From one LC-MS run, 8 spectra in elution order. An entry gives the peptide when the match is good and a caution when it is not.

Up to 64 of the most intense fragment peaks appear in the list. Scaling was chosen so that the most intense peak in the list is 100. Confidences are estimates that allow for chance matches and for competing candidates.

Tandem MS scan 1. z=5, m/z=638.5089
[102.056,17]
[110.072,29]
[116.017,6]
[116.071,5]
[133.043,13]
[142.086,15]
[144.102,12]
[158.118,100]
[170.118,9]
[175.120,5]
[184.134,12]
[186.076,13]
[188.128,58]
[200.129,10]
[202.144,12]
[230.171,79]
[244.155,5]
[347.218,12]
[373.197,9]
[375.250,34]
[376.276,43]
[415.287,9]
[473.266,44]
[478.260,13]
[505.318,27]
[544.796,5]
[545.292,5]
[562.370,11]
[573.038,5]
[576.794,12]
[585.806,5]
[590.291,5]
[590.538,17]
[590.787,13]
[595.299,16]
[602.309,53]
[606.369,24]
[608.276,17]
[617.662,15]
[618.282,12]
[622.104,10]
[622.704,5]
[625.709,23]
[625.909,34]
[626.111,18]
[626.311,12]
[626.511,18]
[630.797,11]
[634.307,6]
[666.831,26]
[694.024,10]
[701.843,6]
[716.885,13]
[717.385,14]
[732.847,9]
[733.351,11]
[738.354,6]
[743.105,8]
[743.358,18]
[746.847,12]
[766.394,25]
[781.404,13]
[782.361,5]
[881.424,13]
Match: [TMT6plex]-M[Oxidation]C[Carbamidomethyl]K[TMT6plex]DE[Methyl]DEC[Carbamidomethyl]AEGK[TMT6plex]HDC[Carbamidomethyl]TEK[TMT6plex] (0.70); or [TMT6plex]-M[Oxidation]C[Carbamidomethyl]K[TMT6plex]D[Methyl]EDEC[Carbamidomethyl]AEGK[TMT6plex]HDC[Carbamidomethyl]TEK[TMT6plex] (0.15)
Protein's organism: Mus musculus
Measured neutral mass: 3187.508 Da
Annotated peaks under the best match:
[102.056,17] [imm E]
[110.072,29] [imm H]
[116.017,6] [?]
[116.071,5] [?]
[133.043,13] [imm C(cam)]
[142.086,15] [?]
[144.102,12] [?]
[158.118,100] [?]
[170.118,9] [?]
[175.120,5] [?]
[184.134,12] [?]
[186.076,13] [?]
[188.128,58] [?]
[200.129,10] [?]
[202.144,12] [?]
[230.171,79] [tag ion]
[244.155,5] [y_2-H2O 2+]
[347.218,12] [?]
[373.197,9] [?]
[375.250,34] [?]
[376.276,43] [y_1]
[415.287,9] [?]
[473.266,44] [?]
[478.260,13] [y_8 3+]
[505.318,27] [y_2]
[544.796,5] [?]
[545.292,5] [?]
[562.370,11] [?]
[573.038,5] [?]
[576.794,12] [b_5 2+]
[585.806,5] [?]
[590.291,5] [?]
[590.538,17] [?]
[590.787,13] [?]
[595.299,16] [?]
[602.309,53] [?]
[606.369,24] [y_3]
[608.276,17] [?]
[617.662,15] [?]
[618.282,12] [?]
[622.104,10] [?]
[622.704,5] [?]
[625.709,23] [prec-CH4SO 5+]
[625.909,34] [prec-CH4SO 5+ M+1]
[626.111,18] [prec-CH4SO 5+ M+2]
[626.311,12] [prec-CH4SO 5+ M+3]
[626.511,18] [?]
[630.797,11] [?]
[634.307,6] [b_6 2+]
[666.831,26] [?]
[694.024,10] [?]
[701.843,6] [?]
[716.885,13] [y_8 2+]
[717.385,14] [y_8 2+ M+1]
[732.847,9] [?]
[733.351,11] [?]
[738.354,6] [?]
[743.105,8] [?]
[743.358,18] [?]
[746.847,12] [?]
[766.394,25] [y_4]
[781.404,13] [y_9 2+]
[782.361,5] [?]
[881.424,13] [y_5]

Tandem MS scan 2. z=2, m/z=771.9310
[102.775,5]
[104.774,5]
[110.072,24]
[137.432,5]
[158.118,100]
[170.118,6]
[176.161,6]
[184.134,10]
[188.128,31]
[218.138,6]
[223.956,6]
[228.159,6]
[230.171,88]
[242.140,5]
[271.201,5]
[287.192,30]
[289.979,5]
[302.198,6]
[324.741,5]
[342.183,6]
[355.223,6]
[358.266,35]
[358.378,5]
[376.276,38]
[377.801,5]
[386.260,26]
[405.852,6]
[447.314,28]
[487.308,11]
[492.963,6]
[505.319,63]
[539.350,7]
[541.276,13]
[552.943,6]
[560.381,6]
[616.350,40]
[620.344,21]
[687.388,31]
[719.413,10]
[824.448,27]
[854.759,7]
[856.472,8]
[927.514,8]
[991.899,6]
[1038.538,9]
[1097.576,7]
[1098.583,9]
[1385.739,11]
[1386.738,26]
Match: [TMT6plex]-GVTEAHVDQ[Deamidated]K[TMT6plex] (0.99)
Mass error: +1.3 ppm
Protein's organism: Mus musculus
Measured neutral mass: 1541.847 Da
Annotated peaks:
[102.775,5] [?]
[104.774,5] [?]
[110.072,24] [imm H]
[137.432,5] [?]
[158.118,100] [?]
[170.118,6] [?]
[176.161,6] [?]
[184.134,10] [?]
[188.128,31] [?]
[218.138,6] [?]
[223.956,6] [?]
[228.159,6] [?]
[230.171,88] [tag ion]
[242.140,5] [?]
[271.201,5] [?]
[287.192,30] [b_1]
[289.979,5] [?]
[302.198,6] [?]
[324.741,5] [?]
[342.183,6] [?]
[355.223,6] [?]
[358.266,35] [a_2]
[358.378,5] [?]
[376.276,38] [y_1]
[377.801,5] [?]
[386.260,26] [b_2]
[405.852,6] [?]
[447.314,28] [?]
[487.308,11] [b_3]
[492.963,6] [?]
[505.319,63] [y_2]
[539.350,7] [?]
[541.276,13] [?]
[552.943,6] [?]
[560.381,6] [?]
[616.350,40] [b_4]
[620.344,21] [y_3]
[687.388,31] [b_5]
[719.413,10] [y_4]
[824.448,27] [b_6]
[854.759,7] [?]
[856.472,8] [y_5]
[927.514,8] [y_6]
[991.899,6] [?]
[1038.538,9] [b_8]
[1097.576,7] [?]
[1098.583,9] [?]
[1385.739,11] [?]
[1386.738,26] [?]

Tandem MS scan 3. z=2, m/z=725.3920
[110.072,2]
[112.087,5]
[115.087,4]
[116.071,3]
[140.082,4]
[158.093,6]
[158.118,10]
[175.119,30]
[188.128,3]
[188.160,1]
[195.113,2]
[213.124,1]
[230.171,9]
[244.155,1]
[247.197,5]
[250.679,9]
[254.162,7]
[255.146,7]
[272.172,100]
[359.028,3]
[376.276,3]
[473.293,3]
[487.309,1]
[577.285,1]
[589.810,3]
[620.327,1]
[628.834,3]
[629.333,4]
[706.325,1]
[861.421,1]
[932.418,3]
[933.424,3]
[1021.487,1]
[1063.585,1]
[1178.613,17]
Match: [TMT6plex]-W[Dioxidation]EEK[TMT6plex]DPR (0.90)
Mass error: +2.0 ppm
Protein's organism: Mus musculus
Measured neutral mass: 1448.769 Da
Annotated peaks:
[110.072,2] [?]
[112.087,5] [imm R-NH3]
[115.087,4] [?]
[116.071,3] [?]
[140.082,4] [?]
[158.093,6] [y_1-NH3]
[158.118,10] [?]
[175.119,30] [y_1]
[188.128,3] [?]
[188.160,1] [?]
[195.113,2] [?]
[213.124,1] [?]
[230.171,9] [tag ion]
[244.155,1] [?]
[247.197,5] [?]
[250.679,9] [?]
[254.162,7] [y_2-H2O]
[255.146,7] [y_2-NH3]
[272.172,100] [y_2]
[359.028,3] [?]
[376.276,3] [?]
[473.293,3] [internal-K[TMT6plex]D]
[487.309,1] [internal-EK[TMT6plex]]
[577.285,1] [b_2]
[589.810,3] [b_5 2+]
[620.327,1] [?]
[628.834,3] [?]
[629.333,4] [b_6-H2O 2+]
[706.325,1] [b_3]
[861.421,1] [?]
[932.418,3] [?]
[933.424,3] [?]
[1021.487,1] [?]
[1063.585,1] [b_4]
[1178.613,17] [b_5]

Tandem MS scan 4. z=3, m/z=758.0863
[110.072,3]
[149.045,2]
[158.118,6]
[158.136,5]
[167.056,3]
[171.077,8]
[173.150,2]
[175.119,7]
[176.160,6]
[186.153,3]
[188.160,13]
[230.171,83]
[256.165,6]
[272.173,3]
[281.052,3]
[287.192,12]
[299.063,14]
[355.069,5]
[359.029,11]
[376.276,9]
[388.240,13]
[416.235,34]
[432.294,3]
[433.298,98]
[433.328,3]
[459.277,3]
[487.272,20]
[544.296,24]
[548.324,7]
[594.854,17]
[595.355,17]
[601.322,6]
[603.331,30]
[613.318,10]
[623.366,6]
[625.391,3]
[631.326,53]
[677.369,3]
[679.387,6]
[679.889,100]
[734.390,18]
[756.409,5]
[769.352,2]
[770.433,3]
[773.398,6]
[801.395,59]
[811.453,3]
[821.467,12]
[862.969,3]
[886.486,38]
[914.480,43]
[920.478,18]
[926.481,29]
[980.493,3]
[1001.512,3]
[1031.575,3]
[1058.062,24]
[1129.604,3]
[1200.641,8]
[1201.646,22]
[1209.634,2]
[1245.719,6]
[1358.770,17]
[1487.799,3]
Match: [TMT6plex]-GEAGSP[Oxidation]GIP[Oxidation]GPK[TMT6plex]GEDGK[TMT6plex] (0.75)
Measured neutral mass: 2271.237 Da
Annotated peaks:
[110.072,3] [?]
[149.045,2] [?]
[158.118,6] [?]
[158.136,5] [?]
[167.056,3] [?]
[171.077,8] [internal-P[Oxidation]G]
[173.150,2] [?]
[175.119,7] [?]
[176.160,6] [?]
[186.153,3] [?]
[188.160,13] [?]
[230.171,83] [tag ion]
[256.165,6] [?]
[272.173,3] [?]
[281.052,3] [?]
[287.192,12] [b_1]
[299.063,14] [?]
[355.069,5] [?]
[359.029,11] [?]
[376.276,9] [y_1]
[388.240,13] [a_2]
[416.235,34] [b_2]
[432.294,3] [?]
[433.298,98] [y_2]
[433.328,3] [?]
[459.277,3] [a_3]
[487.272,20] [b_3]
[544.296,24] [b_4]
[548.324,7] [y_3]
[594.854,17] [y_7 2+]
[595.355,17] [y_7 2+ M+1]
[601.322,6] [?]
[603.331,30] [a_5]
[613.318,10] [b_5-H2O]
[623.366,6] [y_8 2+]
[625.391,3] [internal-P[Oxidation]GPK[TMT6plex]]
[631.326,53] [b_5]
[677.369,3] [y_4]
[679.387,6] [?]
[679.889,100] [y_9 2+]
[734.390,18] [y_5]
[756.409,5] [internal-PK[TMT6plex]GED]
[769.352,2] [?]
[770.433,3] [?]
[773.398,6] [a_7]
[801.395,59] [b_7]
[811.453,3] [internal-P[Oxidation]GPK[TMT6plex]GE]
[821.467,12] [y_12 2+]
[862.969,3] [b_14 2+]
[886.486,38] [a_8]
[914.480,43] [b_8]
[920.478,18] [b_15 2+]
[926.481,29] [?]
[980.493,3] [?]
[1001.512,3] [?]
[1031.575,3] [?]
[1058.062,24] [?]
[1129.604,3] [?]
[1200.641,8] [?]
[1201.646,22] [?]
[1209.634,2] [?]
[1245.719,6] [y_8]
[1358.770,17] [y_9]
[1487.799,3] [?]

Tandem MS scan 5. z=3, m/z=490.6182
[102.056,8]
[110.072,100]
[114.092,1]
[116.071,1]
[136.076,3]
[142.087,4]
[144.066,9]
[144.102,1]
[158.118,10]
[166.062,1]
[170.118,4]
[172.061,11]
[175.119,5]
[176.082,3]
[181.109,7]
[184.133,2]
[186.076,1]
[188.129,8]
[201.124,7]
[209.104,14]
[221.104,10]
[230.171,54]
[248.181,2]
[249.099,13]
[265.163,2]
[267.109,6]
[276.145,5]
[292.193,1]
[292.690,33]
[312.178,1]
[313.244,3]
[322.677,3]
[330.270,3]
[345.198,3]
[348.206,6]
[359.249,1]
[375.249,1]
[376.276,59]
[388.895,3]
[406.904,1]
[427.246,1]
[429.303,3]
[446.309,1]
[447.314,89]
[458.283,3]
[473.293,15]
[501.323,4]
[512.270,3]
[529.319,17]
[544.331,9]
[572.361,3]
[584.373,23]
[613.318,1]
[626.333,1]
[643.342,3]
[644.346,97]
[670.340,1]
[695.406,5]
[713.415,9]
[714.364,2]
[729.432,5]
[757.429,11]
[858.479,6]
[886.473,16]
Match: [TMT6plex]-AK[Succinyl]DIEHAK[TMT6plex] (0.90)
Mass error: +2.5 ppm
Measured neutral mass: 1468.833 Da
Annotated peaks:
[102.056,8] [imm E]
[110.072,100] [imm H]
[114.092,1] [?]
[116.071,1] [?]
[136.076,3] [?]
[142.087,4] [?]
[144.066,9] [?]
[144.102,1] [?]
[158.118,10] [?]
[166.062,1] [?]
[170.118,4] [?]
[172.061,11] [?]
[175.119,5] [?]
[176.082,3] [?]
[181.109,7] [internal-HA-CO]
[184.133,2] [?]
[186.076,1] [?]
[188.129,8] [?]
[201.124,7] [?]
[209.104,14] [internal-HA]
[221.104,10] [?]
[230.171,54] [tag ion]
[248.181,2] [?]
[249.099,13] [internal-EH-H2O]
[265.163,2] [b_2 2+]
[267.109,6] [internal-EH]
[276.145,5] [?]
[292.193,1] [?]
[292.690,33] [y_3 2+]
[312.178,1] [?]
[313.244,3] [?]
[322.677,3] [b_3 2+]
[330.270,3] [?]
[345.198,3] [?]
[348.206,6] [y_4-H2O 2+]
[359.249,1] [y_1-NH3]
[375.249,1] [?]
[376.276,59] [y_1]
[388.895,3] [?]
[406.904,1] [?]
[427.246,1] [?]
[429.303,3] [y_2-H2O]
[446.309,1] [?]
[447.314,89] [y_2]
[458.283,3] [?]
[473.293,15] [?]
[501.323,4] [a_2]
[512.270,3] [b_6 2+]
[529.319,17] [b_2]
[544.331,9] [?]
[572.361,3] [?]
[584.373,23] [y_3]
[613.318,1] [?]
[626.333,1] [b_3-H2O]
[643.342,3] [?]
[644.346,97] [b_3]
[670.340,1] [?]
[695.406,5] [y_4-H2O]
[713.415,9] [y_4]
[714.364,2] [?]
[729.432,5] [a_4]
[757.429,11] [b_4]
[858.479,6] [a_5]
[886.473,16] [b_5]

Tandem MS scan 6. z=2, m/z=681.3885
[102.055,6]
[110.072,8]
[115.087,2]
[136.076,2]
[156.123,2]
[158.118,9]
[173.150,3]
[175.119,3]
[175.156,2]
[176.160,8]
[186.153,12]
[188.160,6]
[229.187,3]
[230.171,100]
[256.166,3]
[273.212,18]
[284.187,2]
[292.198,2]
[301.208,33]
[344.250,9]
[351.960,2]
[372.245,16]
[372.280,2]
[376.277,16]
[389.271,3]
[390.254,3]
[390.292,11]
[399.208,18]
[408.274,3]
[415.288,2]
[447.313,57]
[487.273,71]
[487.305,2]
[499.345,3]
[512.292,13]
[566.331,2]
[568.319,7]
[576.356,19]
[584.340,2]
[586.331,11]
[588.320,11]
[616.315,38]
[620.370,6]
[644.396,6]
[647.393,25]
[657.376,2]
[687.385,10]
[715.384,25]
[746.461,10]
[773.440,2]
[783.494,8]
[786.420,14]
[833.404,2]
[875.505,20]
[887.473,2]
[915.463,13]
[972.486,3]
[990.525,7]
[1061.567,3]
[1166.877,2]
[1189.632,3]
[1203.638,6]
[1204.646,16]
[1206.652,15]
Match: not identified
Measured neutral mass: 1360.762 Da

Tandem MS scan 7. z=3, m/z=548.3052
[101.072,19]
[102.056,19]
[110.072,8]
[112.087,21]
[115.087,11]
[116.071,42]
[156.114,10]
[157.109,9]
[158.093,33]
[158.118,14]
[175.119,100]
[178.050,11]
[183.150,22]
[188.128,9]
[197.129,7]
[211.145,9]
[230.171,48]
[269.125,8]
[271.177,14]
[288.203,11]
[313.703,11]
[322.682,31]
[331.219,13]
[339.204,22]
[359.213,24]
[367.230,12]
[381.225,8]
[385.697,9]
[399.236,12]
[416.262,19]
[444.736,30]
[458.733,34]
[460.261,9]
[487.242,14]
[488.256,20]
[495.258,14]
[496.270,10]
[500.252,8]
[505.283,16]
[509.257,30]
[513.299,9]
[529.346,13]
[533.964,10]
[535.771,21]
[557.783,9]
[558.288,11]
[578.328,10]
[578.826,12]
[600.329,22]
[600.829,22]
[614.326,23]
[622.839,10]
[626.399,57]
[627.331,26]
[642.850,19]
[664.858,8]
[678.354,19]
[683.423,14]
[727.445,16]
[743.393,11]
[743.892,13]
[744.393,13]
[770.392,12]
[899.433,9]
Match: [TMT6plex]-EERE[Methyl]ETPIQLR (0.70); or [TMT6plex]-EEREE[Methyl]TPIQLR (0.20)
Measured neutral mass: 1641.894 Da
Annotated peaks under the best match:
[101.072,19] [imm Q]
[102.056,19] [imm E]
[110.072,8] [?]
[112.087,21] [imm R-NH3]
[115.087,11] [?]
[116.071,42] [?]
[156.114,10] [?]
[157.109,9] [y_1-H2O]
[158.093,33] [y_1-NH3]
[158.118,14] [?]
[175.119,100] [y_1]
[178.050,11] [?]
[183.150,22] [internal-PI-CO]
[188.128,9] [?]
[197.129,7] [?]
[211.145,9] [internal-PI]
[230.171,48] [tag ion]
[269.125,8] [?]
[271.177,14] [y_2-NH3]
[288.203,11] [y_2]
[313.703,11] [y_5 2+]
[322.682,31] [b_3 2+]
[331.219,13] [a_1]
[339.204,22] [internal-PIQ]
[359.213,24] [b_1]
[367.230,12] [?]
[381.225,8] [?]
[385.697,9] [b_4-NH3 2+]
[399.236,12] [y_3-NH3]
[416.262,19] [y_3]
[444.736,30] [?]
[458.733,34] [b_5 2+]
[460.261,9] [a_2]
[487.242,14] [?]
[488.256,20] [b_2]
[495.258,14] [?]
[496.270,10] [?]
[500.252,8] [b_6-H2O 2+]
[505.283,16] [?]
[509.257,30] [b_6 2+]
[513.299,9] [?]
[529.346,13] [y_4]
[533.964,10] [?]
[535.771,21] [?]
[557.783,9] [b_7 2+]
[558.288,11] [b_7 2+ M+1]
[578.328,10] [y_9 2+]
[578.826,12] [y_9 2+ M+1]
[600.329,22] [?]
[600.829,22] [?]
[614.326,23] [b_8 2+]
[622.839,10] [?]
[626.399,57] [y_5]
[627.331,26] [b_3-NH3]
[642.850,19] [y_10 2+]
[664.858,8] [?]
[678.354,19] [b_9 2+]
[683.423,14] [?]
[727.445,16] [y_6]
[743.393,11] [?]
[743.892,13] [?]
[744.393,13] [?]
[770.392,12] [b_4-NH3]
[899.433,9] [b_5-NH3]

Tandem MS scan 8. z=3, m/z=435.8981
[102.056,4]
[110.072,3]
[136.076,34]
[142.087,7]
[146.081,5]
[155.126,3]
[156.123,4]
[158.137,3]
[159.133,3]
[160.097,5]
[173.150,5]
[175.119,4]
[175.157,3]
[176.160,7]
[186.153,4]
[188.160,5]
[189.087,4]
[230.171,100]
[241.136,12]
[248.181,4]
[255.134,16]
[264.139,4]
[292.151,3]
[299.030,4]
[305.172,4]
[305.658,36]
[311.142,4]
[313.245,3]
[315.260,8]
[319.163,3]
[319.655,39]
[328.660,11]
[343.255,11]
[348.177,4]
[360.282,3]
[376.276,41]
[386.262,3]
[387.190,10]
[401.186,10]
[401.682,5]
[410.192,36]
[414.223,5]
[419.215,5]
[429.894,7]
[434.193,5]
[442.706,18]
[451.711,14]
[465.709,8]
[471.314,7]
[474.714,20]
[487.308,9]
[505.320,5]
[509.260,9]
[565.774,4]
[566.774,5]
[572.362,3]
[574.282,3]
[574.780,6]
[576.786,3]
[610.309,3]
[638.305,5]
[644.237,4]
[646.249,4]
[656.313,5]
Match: [TMT6plex]-AIADYEK[TMT6plex] with a calcium ion in place of two protons (+37.947 Da); the site is not settled (0.45)
Measured neutral mass: 1304.672 Da
Annotated peaks:
[102.056,4] [imm E]
[110.072,3] [?]
[136.076,34] [imm Y]
[142.087,7] [?]
[146.081,5] [?]
[155.126,3] [?]
[156.123,4] [?]
[158.137,3] [?]
[159.133,3] [?]
[160.097,5] [?]
[173.150,5] [?]
[175.119,4] [?]
[175.157,3] [?]
[176.160,7] [?]
[186.153,4] [?]
[188.160,5] [?]
[189.087,4] [?]
[230.171,100] [tag ion]
[241.136,12] [?]
[248.181,4] [?]
[255.134,16] [?]
[264.139,4] [?]
[292.151,3] [?]
[299.030,4] [?]
[305.172,4] [?]
[305.658,36] [?]
[311.142,4] [?]
[313.245,3] [?]
[315.260,8] [?]
[319.163,3] [?]
[319.655,39] [?]
[328.660,11] [?]
[343.255,11] [?]
[348.177,4] [?]
[360.282,3] [?]
[376.276,41] [y_1]
[386.262,3] [?]
[387.190,10] [?]
[401.186,10] [?]
[401.682,5] [?]
[410.192,36] [?]
[414.223,5] [?]
[419.215,5] [?]
[429.894,7] [prec-H2O 3+]
[434.193,5] [?]
[442.706,18] [?]
[451.711,14] [?]
[465.709,8] [?]
[471.314,7] [?]
[474.714,20] [?]
[487.308,9] [y_2-H2O]
[505.320,5] [y_2]
[509.260,9] [?]
[565.774,4] [?]
[566.774,5] [?]
[572.362,3] [?]
[574.282,3] [?]
[574.780,6] [?]
[576.786,3] [?]
[610.309,3] [a_4]
[638.305,5] [b_4]
[644.237,4] [?]
[646.249,4] [?]
[656.313,5] [?]

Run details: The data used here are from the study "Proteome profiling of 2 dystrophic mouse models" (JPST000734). The sample was obtained from Mus musculus. Recorded for this sample: strain: C57BL/6 background; material: tibialis anterior muscle; health: mixed: healthy and Duchenne muscular dystrophy models; time: 80 weeks of age; multiplexed genotypes: wild type, mdx, mdx52 (3 mice each); fraction: IEF fraction 60. Enzymatic digestion was performed using trypsin. MS instrument: Q Exactive | fragmentation: HCD.